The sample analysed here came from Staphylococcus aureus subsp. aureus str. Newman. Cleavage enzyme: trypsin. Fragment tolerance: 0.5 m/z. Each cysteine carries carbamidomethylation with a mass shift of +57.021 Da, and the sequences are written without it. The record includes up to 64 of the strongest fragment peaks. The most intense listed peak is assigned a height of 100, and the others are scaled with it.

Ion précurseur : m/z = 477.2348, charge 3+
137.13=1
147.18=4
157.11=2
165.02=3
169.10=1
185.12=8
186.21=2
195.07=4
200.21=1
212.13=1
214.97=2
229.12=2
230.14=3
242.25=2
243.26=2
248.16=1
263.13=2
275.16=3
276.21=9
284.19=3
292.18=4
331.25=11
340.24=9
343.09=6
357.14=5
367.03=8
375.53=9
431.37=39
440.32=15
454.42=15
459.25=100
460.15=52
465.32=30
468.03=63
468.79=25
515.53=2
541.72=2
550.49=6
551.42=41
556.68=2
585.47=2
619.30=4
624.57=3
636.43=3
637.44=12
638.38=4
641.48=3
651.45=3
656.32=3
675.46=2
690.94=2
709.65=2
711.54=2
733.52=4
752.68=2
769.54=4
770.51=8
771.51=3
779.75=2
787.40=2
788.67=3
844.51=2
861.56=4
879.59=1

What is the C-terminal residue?
The residue is glutamate (E).

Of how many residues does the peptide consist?
A total of 13 residues.

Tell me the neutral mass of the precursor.
1428.683 Da, the result of (m/z minus 1.00728) times 3.

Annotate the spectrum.
y2 +K[+8.0142]E 284.19 | y4 +AV 454.42 | y5 +P 551.42 | y5^2 276.21 | y6^2 +Q 340.24 | b6 637.44 | b8^2 +NQ 440.32 | y6-H2O^2 331.25 | b8-H2O^2 431.37 | b6 13C 638.38

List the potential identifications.
EAQHGNNQPAVK[+8.0142]E
Probability: 98%

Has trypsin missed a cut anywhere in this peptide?
The peptide contains none.